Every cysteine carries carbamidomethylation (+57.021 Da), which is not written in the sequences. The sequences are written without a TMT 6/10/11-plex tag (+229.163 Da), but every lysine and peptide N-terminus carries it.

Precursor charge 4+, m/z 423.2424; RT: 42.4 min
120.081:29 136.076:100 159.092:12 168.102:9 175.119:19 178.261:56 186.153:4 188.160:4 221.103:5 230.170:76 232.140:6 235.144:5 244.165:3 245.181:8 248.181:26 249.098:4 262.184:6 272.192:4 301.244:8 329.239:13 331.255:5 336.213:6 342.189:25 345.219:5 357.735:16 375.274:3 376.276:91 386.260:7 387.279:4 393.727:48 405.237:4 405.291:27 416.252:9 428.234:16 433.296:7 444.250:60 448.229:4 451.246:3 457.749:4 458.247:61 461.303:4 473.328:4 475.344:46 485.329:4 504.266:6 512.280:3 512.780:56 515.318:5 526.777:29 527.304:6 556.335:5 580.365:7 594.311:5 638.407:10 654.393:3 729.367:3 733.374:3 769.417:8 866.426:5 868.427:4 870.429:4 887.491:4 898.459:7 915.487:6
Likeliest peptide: VWRDEHYVK, 99%
Mods: only the fixed ones
Calculated mass: 1688.9404 Da
Precursor mass error: +0.0 ppm
Cleavages seen: 8 of 8
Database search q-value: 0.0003
Peak annotations:
| m/z | ion |
|---|---|
| 376.276 | y1 |
| 475.344 | y2 |
| 638.407 | y3 |
| 329.239 | b1 |
| 515.318 | b2 |
| 336.213 | b3(2+) |
| 393.727 | b4(2+) |
| 915.487 | b5 |
| 458.247 | b5(2+) |
| 526.777 | b6(2+) |
| 887.491 | y5-17 |
| 654.393 | b3-17 |
| 769.417 | b4-17 |
| 898.459 | b5-17 |
| 301.244 | a1 |
| 136.076 | imm(Y) |
| 159.092 | imm(W) |
| 230.170 | whole tag |

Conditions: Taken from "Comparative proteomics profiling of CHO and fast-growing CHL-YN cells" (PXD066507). The sample was obtained from Cricetulus griseus. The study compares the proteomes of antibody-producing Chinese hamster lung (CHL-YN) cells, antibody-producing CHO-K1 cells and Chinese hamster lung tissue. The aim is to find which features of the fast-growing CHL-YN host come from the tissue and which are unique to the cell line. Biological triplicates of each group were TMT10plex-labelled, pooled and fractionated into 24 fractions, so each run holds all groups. Sample details: tmt channels: CHO-K1-IgG cells, CHL-YN-IgG cells, lung tissue (triplicates); fraction: 12. The proteins had been digested by trypsin. Spectra were acquired by HCD fragmentation; the instrument was Orbitrap Fusion Lumos.